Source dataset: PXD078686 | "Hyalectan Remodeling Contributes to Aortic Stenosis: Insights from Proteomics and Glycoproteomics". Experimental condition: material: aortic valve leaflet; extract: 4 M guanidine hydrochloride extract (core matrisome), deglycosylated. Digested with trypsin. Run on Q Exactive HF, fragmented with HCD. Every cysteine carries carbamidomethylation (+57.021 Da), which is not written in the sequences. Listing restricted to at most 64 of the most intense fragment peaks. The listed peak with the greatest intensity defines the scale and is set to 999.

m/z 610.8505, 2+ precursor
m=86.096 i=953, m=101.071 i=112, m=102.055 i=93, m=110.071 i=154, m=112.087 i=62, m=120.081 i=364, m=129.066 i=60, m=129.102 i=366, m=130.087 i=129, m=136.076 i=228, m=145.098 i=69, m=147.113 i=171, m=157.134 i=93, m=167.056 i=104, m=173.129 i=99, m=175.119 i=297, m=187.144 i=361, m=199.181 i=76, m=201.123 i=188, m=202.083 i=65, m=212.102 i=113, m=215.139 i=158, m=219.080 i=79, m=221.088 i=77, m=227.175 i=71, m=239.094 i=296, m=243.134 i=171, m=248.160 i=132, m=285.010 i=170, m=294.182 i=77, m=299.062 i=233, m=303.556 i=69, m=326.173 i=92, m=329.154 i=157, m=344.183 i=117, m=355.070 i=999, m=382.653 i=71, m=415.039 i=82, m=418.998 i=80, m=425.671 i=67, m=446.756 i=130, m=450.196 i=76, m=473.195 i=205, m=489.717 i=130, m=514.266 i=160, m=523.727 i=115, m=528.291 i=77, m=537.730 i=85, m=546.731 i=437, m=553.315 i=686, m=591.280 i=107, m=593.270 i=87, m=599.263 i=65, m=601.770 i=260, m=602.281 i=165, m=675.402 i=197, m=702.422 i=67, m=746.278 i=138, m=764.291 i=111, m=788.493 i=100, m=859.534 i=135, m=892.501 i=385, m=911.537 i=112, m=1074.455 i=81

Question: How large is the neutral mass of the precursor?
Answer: 1219.686 Da, found by subtracting 1.00728 from the m/z and multiplying the difference by 2.

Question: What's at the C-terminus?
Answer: K (lysine).

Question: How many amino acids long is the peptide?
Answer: It contains 12 residues.

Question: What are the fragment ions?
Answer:
  147.113 y1
  248.160 y2
  675.402 y7
  788.493 y8
  859.534 y9
  215.139 b2
  129.102 y1-H2O
  130.087 y1-NH3
  528.291 b5-H2O
  187.144 a2
  86.096 immonium L/I

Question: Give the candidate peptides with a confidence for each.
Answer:
1. TLM(+15.99)ALGSLAVTK 99%